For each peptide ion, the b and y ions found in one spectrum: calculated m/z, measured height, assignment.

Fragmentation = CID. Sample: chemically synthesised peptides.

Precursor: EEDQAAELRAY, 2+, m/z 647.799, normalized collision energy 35
182.081; 1 (y1) | 253.118; 19 (y2) | 259.092; 3 (b2) | 374.119; 3 (b3)
409.219; 70 (y3) | 461.243; 3 (y8++) | 502.178; 5 (b4) | 518.757; 4 (y9++)
522.303; 100 (y4) | 557.262; 58 (b10++) | 573.215; 13 (b5) | 583.278; 10 (y10++)
651.346; 3 (y5) | 722.383; 62 (y6) | 773.295; 13 (b7) | 793.420; 34 (y7)
886.379; 19 (b8) | 921.479; 5 (y8) | 1036.506; 11 (y9) | 1042.480; 20 (b9)
1113.517; 7 (b10) | 1165.548; 2 (y10)

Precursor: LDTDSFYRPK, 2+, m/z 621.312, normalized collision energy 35
229.118; 26 (b2) | 244.166; 32 (y2) | 330.166; 16 (b3) | 399.219; 74 (y6++)
400.267; 58 (y3) | 445.193; 32 (b4) | 456.732; 21 (y7++) | 499.733; 26 (b8++)
507.256; 58 (y8++) | 532.225; 16 (b5) | 548.259; 16 (b9++) | 563.330; 89 (y4)
564.770; 100 (y9++) | 679.293; 16 (b6) | 710.398; 47 (y5) | 797.430; 74 (y6)
842.357; 11 (b7) | 912.457; 16 (y7) | 998.458; 32 (b8) | 1013.505; 16 (y8)

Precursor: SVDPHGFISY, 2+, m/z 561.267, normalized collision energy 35
182.081; 39 (y1) | 187.108; 23 (b2) | 269.113; 58 (y2) | 302.135; 18 (b3)
370.672; 1 (b7++) | 382.197; 7 (y3) | 399.187; 4 (b4) | 410.703; 2 (y7++)
427.214; 2 (b8++) | 468.217; 19 (y8++) | 470.730; 44 (b9++) | 517.751; 5 (y9++)
529.266; 10 (y4) | 536.246; 10 (b5) | 586.287; 3 (y5) | 593.268; 3 (b6)
723.346; 10 (y6) | 740.336; 13 (b7) | 820.399; 46 (y7) | 853.420; 95 (b8)
935.426; 100 (y8) | 940.452; 61 (b9)

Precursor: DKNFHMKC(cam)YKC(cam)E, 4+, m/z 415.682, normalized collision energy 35
148.060; 10 (y1) | 244.129; 3 (b2) | 300.128; 2 (y4++) | 301.150; 2 (b7+++)
308.091; 18 (y2) | 321.653; 9 (b5++) | 340.143; 2 (y7+++) | 354.493; 8 (b8+++)
358.172; 8 (b3) | 380.144; 26 (y5++) | 385.830; 16 (y8+++) | 387.174; 100 (b6++)
408.848; 14 (b9+++) | 434.852; 9 (y9+++) | 436.186; 9 (y3) | 444.191; 5 (y6++)
451.221; 14 (b7++) | 472.867; 18 (y10+++) | 505.241; 49 (b4) | 509.711; 55 (y7++)
515.565; 15 (y11+++) | 531.236; 3 (b8++) | 578.241; 8 (y8++) | 599.249; 6 (y4)
612.768; 3 (b9++) | 642.299; 2 (b5) | 651.775; 2 (y9++) | 676.816; 6 (b10++)
759.280; 3 (y5)

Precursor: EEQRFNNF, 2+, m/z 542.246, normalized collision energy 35
166.086; 11 (y1) | 259.092; 4 (b2) | 280.129; 25 (y2) | 349.174; 1 (y5++)
387.151; 2 (b3) | 394.172; 21 (y3) | 402.685; 2 (b6++) | 413.204; 6 (y6++)
459.707; 100 (b7++) | 477.725; 4 (y7++) | 690.321; 8 (b5) | 697.342; 8 (y5)
804.363; 12 (b6) | 825.400; 8 (y6) | 918.406; 5 (b7)

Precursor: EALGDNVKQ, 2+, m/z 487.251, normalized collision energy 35
147.076; 36 (y1) | 201.087; 20 (b2) | 244.645; 2 (y4++) | 275.171; 100 (y2)
314.171; 12 (b3) | 330.669; 5 (y6++) | 371.193; 5 (b4) | 374.240; 20 (y3)
387.211; 89 (y7++) | 414.217; 11 (b8++) | 422.730; 7 (y8++) | 600.262; 4 (b6)
603.310; 29 (y5) | 660.331; 91 (y6) | 699.331; 18 (b7) | 773.415; 27 (y7)
827.426; 39 (b8) | 844.452; 2 (y8)

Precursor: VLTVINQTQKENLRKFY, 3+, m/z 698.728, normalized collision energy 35
213.160; 1 (b2) | 314.207; 2 (b3) | 420.740; 1 (y6++) | 613.346; 1 (y4)
627.856; 10 (b11++) | 663.862; 3 (y10++) | 727.891; 1 (y11++) | 784.913; 17 (y12++)
840.473; 1 (y6) | 841.455; 37 (y13++) | 883.518; 5 (b15++) | 890.989; 21 (y14++)
941.513; 100 (y15++) | 957.052; 2 (b16++) | 998.055; 5 (y16++)

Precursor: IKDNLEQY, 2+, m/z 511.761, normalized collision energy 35
182.081; 63 (y1) | 242.186; 21 (b2) | 292.674; 37 (b5++) | 310.140; 41 (y2)
357.213; 6 (b3) | 421.224; 82 (b7++) | 439.182; 23 (y3) | 455.219; 8 (y7++)
471.256; 16 (b4) | 552.266; 7 (y4) | 584.340; 49 (b5) | 666.309; 3 (y5)
713.383; 82 (b6) | 781.336; 25 (y6) | 841.441; 100 (b7) | 909.431; 9 (y7)

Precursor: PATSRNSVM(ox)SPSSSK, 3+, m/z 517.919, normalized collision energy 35
169.097; 6 (b2) | 270.145; 2 (b3) | 314.164; 2 (b6++) | 357.680; 7 (b7++)
370.168; 2 (y7++) | 407.214; 8 (b8++) | 408.209; 1 (y4) | 463.218; 2 (y9++)
480.732; 9 (b9++) | 505.262; 21 (y5) | 592.294; 14 (y6) | 598.290; 4 (y11++)
616.290; 2 (b12++) | 627.321; 3 (b6) | 641.806; 18 (y12++) | 692.330; 100 (y13++)
703.322; 3 (b14++) | 714.353; 4 (b7) | 727.849; 69 (y14++) | 739.329; 28 (y7)
813.421; 4 (b8)

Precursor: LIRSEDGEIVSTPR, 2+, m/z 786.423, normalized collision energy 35
272.172; 2 (y2) | 383.277; 4 (b3) | 460.251; 3 (y4) | 470.309; 3 (b4)
559.320; 4 (y5) | 599.351; 9 (b5) | 600.317; 2 (b11++) | 650.841; 1 (b12++)
672.404; 16 (y6) | 673.339; 9 (y12++) | 714.378; 98 (b6) | 729.881; 4 (y13++)
771.400; 3 (b7) | 858.468; 100 (y8) | 900.442; 11 (b8) | 973.495; 11 (y9)
1013.526; 4 (b9) | 1102.537; 3 (y10) | 1112.595; 6 (b10) | 1189.570; 13 (y11)
1199.627; 4 (b11) | 1300.674; 6 (b12)